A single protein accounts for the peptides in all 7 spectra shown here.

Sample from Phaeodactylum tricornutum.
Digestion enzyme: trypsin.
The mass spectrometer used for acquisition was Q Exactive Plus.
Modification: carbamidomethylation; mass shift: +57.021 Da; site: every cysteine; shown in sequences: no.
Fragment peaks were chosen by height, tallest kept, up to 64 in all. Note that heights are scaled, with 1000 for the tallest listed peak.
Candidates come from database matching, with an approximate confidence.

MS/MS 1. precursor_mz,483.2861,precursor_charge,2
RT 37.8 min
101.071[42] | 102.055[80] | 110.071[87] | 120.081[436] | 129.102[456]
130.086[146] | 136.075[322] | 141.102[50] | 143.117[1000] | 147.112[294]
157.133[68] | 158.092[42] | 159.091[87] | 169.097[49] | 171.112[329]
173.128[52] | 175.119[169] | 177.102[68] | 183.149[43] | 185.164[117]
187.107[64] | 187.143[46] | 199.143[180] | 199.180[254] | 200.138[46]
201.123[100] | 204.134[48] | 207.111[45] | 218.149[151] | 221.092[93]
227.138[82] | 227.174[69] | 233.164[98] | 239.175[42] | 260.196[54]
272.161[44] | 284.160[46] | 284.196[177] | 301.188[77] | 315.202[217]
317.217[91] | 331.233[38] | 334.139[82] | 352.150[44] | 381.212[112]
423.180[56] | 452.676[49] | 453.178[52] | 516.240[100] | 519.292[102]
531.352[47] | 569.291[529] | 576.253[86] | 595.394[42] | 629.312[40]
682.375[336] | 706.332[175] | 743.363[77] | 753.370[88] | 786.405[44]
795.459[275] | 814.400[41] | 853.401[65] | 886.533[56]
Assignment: GILISTYAK
ID confidence: almost certain
Lower-ranked matches: none in contention
Ion assignments: 129.102 -> y_1-H2O; 130.086 -> y_1-NH3; 136.075 -> immonium Y; 143.117 -> a_2; 147.112 -> y_1; 171.112 -> b_2; 199.180 -> int. IL-CO; 200.138 -> y_2-H2O; 201.123 -> y_2-NH3; 218.149 -> y_2; 227.174 -> int. IL; 284.196 -> b_3; 334.139 -> int. STY-H2O; 352.150 -> int. STY; 381.212 -> y_3; 569.291 -> y_5; 682.375 -> y_6; 795.459 -> y_7

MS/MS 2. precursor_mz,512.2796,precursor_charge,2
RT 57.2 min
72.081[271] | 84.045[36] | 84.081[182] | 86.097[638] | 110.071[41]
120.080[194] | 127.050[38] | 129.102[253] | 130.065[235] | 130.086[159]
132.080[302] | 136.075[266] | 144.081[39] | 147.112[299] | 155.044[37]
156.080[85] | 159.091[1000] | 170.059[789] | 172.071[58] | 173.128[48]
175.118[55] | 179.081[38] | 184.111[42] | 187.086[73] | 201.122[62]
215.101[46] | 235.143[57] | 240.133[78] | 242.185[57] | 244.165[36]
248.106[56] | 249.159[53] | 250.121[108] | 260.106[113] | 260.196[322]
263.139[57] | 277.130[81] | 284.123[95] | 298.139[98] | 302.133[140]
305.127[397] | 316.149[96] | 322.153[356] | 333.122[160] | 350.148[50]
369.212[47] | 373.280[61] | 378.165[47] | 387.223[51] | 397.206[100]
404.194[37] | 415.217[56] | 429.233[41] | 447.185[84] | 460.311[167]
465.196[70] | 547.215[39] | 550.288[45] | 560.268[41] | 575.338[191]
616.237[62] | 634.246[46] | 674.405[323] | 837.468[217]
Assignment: WYVDSILK
ID confidence: almost certain
Lower-ranked matches: none in contention
Ion assignments: 72.081 -> immonium V; 84.081 -> immonium K-NH3; 86.097 -> immonium L/I; 129.102 -> y_1-H2O; 130.086 -> y_1-NH3; 136.075 -> immonium Y; 147.112 -> y_1; 159.091 -> immonium W; 173.128 -> int. SI-CO; 201.122 -> int. SI; 215.101 -> int. VD; 235.143 -> int. YV-CO; 242.185 -> y_2-H2O; 260.196 -> y_2; 263.139 -> int. YV; 284.123 -> int. VDS-H2O; 298.139 -> int. DSI-H2O; 302.133 -> int. VDS; 316.149 -> int. DSI; 322.153 -> a_2; 350.148 -> b_2; 373.280 -> y_3; 378.165 -> int. YVD; 415.217 -> int. VDSI; 429.233 -> int. DSIL; 460.311 -> y_4; 465.196 -> int. YVDS; 575.338 -> y_5; 674.405 -> y_6; 837.468 -> y_7

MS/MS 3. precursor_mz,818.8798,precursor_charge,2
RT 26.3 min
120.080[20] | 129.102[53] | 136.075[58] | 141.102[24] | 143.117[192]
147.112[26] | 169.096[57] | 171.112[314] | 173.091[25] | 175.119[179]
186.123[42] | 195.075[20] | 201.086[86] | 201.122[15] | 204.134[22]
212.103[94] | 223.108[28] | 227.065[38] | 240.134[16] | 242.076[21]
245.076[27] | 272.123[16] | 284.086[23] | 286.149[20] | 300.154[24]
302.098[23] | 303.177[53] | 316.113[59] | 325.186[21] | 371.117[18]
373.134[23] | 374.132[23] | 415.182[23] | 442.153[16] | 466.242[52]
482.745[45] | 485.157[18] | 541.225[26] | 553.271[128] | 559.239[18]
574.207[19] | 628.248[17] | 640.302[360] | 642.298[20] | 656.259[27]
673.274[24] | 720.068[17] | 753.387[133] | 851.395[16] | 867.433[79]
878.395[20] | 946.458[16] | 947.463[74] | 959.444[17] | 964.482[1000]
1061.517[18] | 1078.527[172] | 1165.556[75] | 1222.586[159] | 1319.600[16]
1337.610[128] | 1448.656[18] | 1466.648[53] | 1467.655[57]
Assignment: VAEDGSNPNLSSYQR
ID confidence: almost certain
Lower-ranked matches: none in contention
Ion assignments: 136.075 -> immonium Y; 143.117 -> a_2; 171.112 -> b_2; 173.091 -> int. AE-CO; 175.119 -> y_1; 201.086 -> int. AE; 201.122 -> int. LS; 212.103 -> int. NP; 227.065 -> int. ED-H2O; 245.076 -> int. ED; 284.086 -> int. EDG-H2O; 286.149 -> y_2-NH3; 300.154 -> b_3; 302.098 -> int. EDG; 303.177 -> y_2; 316.113 -> int. AED; 325.186 -> int. PNL; 373.134 -> int. AEDG; 374.132 -> int. DGSN; 415.182 -> b_4; 466.242 -> y_3; 482.745 -> y_8++; 541.225 -> b_6-H2O; 553.271 -> y_4; 559.239 -> b_6; 640.302 -> y_5; 673.274 -> b_7; 753.387 -> y_6; 867.433 -> y_7; 947.463 -> y_8-NH3; 964.482 -> y_8; 1078.527 -> y_9; 1165.556 -> y_10; 1222.586 -> y_11; 1319.600 -> y_12-H2O; 1337.610 -> y_12; 1466.648 -> y_13; 1467.655 -> y_13 isotope

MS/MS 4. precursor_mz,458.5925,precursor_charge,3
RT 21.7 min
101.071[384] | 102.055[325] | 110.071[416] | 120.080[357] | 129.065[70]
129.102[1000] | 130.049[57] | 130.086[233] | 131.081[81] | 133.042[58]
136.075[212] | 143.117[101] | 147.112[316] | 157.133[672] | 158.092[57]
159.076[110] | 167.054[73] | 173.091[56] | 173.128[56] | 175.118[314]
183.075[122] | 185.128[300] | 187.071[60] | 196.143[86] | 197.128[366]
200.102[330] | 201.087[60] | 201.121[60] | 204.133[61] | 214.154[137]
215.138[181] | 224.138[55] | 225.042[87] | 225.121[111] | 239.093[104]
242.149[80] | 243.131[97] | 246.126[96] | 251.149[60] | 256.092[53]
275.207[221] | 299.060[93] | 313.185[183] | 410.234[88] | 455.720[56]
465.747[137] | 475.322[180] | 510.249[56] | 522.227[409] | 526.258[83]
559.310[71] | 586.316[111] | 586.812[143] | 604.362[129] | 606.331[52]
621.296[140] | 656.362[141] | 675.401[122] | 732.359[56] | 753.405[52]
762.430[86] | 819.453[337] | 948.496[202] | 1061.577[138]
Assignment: LAQLEGSAESIKK
ID confidence: almost certain
Lower-ranked matches: none in contention
Ion assignments: 101.071 -> immonium Q; 102.055 -> immonium E; 129.102 -> y_1-H2O; 130.086 -> y_1-NH3; 147.112 -> y_1; 157.133 -> a_2; 185.128 -> b_2; 275.207 -> y_2; 313.185 -> b_3; 410.234 -> y_8++; 465.747 -> y_9-H2O++; 475.322 -> y_4; 586.316 -> y_11-H2O++; 586.812 -> y_11-NH3++; 604.362 -> y_5; 675.401 -> y_6; 762.430 -> y_7; 819.453 -> y_8; 948.496 -> y_9; 1061.577 -> y_10
Likely also present: RSYDVPPPTVDK (3+, m/z 458.57): 522.227 -> b_4; 559.310 -> y_5; 621.296 -> b_5; 656.362 -> y_6; 753.405 -> y_7

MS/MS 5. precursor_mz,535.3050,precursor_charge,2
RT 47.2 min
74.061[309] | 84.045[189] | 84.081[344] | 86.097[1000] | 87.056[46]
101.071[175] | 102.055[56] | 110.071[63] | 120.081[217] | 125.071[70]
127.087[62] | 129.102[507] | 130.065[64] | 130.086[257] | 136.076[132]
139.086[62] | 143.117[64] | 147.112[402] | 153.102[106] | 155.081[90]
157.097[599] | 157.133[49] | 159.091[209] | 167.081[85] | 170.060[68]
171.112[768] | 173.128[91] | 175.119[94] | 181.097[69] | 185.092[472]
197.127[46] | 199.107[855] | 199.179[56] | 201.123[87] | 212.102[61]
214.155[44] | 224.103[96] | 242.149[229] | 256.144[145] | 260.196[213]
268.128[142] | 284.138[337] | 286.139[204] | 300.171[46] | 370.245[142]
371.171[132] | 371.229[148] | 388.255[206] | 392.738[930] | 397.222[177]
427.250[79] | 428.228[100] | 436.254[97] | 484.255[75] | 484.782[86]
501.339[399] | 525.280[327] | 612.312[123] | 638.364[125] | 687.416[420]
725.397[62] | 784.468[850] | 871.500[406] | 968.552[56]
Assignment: TPSPWLQIK
ID confidence: almost certain
Lower-ranked matches: none in contention
Ion assignments: 74.061 -> a_1; 84.045 -> immonium Q-NH3; 84.081 -> immonium K-NH3; 86.097 -> immonium L/I; 101.071 -> immonium Q; 129.102 -> y_1-H2O; 130.086 -> y_1-NH3; 147.112 -> y_1; 157.097 -> int. PS-CO; 159.091 -> immonium W; 167.081 -> int. PS-H2O; 171.112 -> a_2; 181.097 -> b_2-H2O; 185.092 -> int. PS; 199.107 -> b_2; 214.155 -> int. LQ-CO; 242.149 -> int. LQ; 256.144 -> int. PW-CO; 260.196 -> y_2; 268.128 -> b_3-H2O; 284.138 -> int. PW; 286.139 -> b_3; 300.171 -> int. WL; 370.245 -> y_3-H2O; 371.171 -> int. SPW; 371.229 -> y_3-NH3; 388.255 -> y_3; 392.738 -> y_6++; 397.222 -> int. PWL; 427.250 -> y_7-H2O++; 428.228 -> int. WLQ; 436.254 -> y_7++; 484.255 -> int. SPWL; 484.782 -> y_8++; 501.339 -> y_4; 525.280 -> int. PWLQ; 638.364 -> int. PWLQI; 687.416 -> y_5; 784.468 -> y_6; 871.500 -> y_7; 968.552 -> y_8

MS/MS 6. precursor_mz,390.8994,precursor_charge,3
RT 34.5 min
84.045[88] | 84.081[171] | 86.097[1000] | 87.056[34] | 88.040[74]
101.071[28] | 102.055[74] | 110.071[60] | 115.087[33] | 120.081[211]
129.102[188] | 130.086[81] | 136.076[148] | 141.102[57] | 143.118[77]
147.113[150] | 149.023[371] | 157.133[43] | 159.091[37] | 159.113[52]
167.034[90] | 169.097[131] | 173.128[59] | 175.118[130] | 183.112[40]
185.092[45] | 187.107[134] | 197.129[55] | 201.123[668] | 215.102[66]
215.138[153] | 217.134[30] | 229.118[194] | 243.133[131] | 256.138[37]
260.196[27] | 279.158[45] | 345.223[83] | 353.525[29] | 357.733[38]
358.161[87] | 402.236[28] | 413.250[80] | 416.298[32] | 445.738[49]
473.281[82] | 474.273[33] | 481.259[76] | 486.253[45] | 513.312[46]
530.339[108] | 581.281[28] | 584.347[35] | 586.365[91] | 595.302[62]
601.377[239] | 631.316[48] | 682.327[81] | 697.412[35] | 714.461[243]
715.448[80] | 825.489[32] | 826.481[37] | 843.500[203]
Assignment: VDIELANIRK
ID confidence: almost certain
Lower-ranked matches: none in contention
Ion assignments: 84.045 -> immonium E-H2O; 84.081 -> immonium K-NH3; 86.097 -> immonium L/I; 87.056 -> immonium N; 88.040 -> immonium D; 102.055 -> immonium E; 129.102 -> y_1-H2O; 130.086 -> y_1-NH3; 147.113 -> y_1; 187.107 -> a_2; 215.102 -> b_2; 357.733 -> y_6++; 358.161 -> int. DIE; 413.250 -> y_7-H2O++; 416.298 -> y_3; 513.312 -> y_4-NH3; 530.339 -> y_4; 584.347 -> y_5-NH3; 601.377 -> y_5; 714.461 -> y_6; 825.489 -> y_7-H2O; 826.481 -> y_7-NH3; 843.500 -> y_7

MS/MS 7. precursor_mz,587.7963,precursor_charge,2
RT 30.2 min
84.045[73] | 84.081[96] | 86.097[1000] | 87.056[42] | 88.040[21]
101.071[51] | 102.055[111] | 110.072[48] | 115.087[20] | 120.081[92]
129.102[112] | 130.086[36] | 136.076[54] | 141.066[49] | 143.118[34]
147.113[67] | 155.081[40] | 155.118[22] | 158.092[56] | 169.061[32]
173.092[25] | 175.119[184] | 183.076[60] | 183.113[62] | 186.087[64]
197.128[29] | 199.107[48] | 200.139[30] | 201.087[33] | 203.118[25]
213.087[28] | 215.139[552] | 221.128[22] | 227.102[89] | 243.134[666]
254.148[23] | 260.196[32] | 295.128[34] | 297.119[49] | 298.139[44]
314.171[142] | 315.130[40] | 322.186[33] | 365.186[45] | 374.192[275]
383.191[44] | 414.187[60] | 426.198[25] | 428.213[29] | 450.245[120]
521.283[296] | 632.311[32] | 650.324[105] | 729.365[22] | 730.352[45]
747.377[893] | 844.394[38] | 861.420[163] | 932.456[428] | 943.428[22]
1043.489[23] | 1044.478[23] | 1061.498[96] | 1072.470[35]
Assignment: IEANPEAGAFR
ID confidence: almost certain
Lower-ranked matches: none in contention
Ion assignments: 84.045 -> immonium E-H2O; 86.097 -> immonium L/I; 87.056 -> immonium N; 102.055 -> immonium E; 120.081 -> immonium F; 158.092 -> y_1-NH3; 173.092 -> int. EA-CO; 175.119 -> y_1; 183.076 -> int. EA-H2O; 186.087 -> int. AN; 199.107 -> int. PE-CO; 201.087 -> int. EA; 215.139 -> a_2; 227.102 -> int. PE; 243.134 -> b_2; 297.119 -> int. EAN-H2O; 298.139 -> int. PEA; 314.171 -> b_3; 315.130 -> int. EAN; 322.186 -> y_2; 365.186 -> y_7-H2O++; 374.192 -> y_7++; 426.198 -> int. PEAGA; 428.213 -> b_4; 450.245 -> y_4; 521.283 -> y_5; 632.311 -> y_6-H2O; 650.324 -> y_6; 729.365 -> y_7-H2O; 730.352 -> y_7-NH3; 747.377 -> y_7; 844.394 -> y_8-NH3; 861.420 -> y_8; 932.456 -> y_9; 1043.489 -> y_10-H2O; 1044.478 -> y_10-NH3; 1061.498 -> y_10

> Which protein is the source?
AP-2 complex subunit alpha (AP1alpha, B7FY75).

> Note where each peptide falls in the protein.
VDIELANIRK (56-65), VAEDGSNPNLSSYQR (74-88), TPSPWLQIK (294-302), LAQLEGSAESIKK (413-425), WYVDSILK (497-504), GILISTYAK (597-605), IEANPEAGAFR (983-993).

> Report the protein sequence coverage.
75 of the 1019 residues, or 7%.